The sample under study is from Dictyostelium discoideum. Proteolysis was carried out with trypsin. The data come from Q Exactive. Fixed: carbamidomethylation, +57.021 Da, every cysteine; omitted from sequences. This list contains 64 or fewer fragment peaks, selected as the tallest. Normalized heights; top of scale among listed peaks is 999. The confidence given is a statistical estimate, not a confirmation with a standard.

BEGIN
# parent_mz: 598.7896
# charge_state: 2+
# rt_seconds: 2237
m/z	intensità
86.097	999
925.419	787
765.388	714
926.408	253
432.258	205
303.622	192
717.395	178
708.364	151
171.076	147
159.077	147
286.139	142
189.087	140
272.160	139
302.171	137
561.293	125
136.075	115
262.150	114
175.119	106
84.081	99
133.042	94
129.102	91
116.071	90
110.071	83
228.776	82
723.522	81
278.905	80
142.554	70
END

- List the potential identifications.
  TGICGFEGISR
Confidence: 0.99
Also possible: none close

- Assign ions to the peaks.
  immonium L/I 86.097
y8 925.419
y7 765.388
y4 432.258
y6 708.364
b2 159.077
b3 272.160
y5 561.293
y2 262.150
y1 175.119
immonium C(cam) 133.042

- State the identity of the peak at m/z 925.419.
  The ion y8 gives the peak at m/z 925.419; it corresponds to the last 8 residues (CGFEGISR), charge 1+.

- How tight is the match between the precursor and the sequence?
  theoretical_mz=598.7901; error=-0.8 ppm.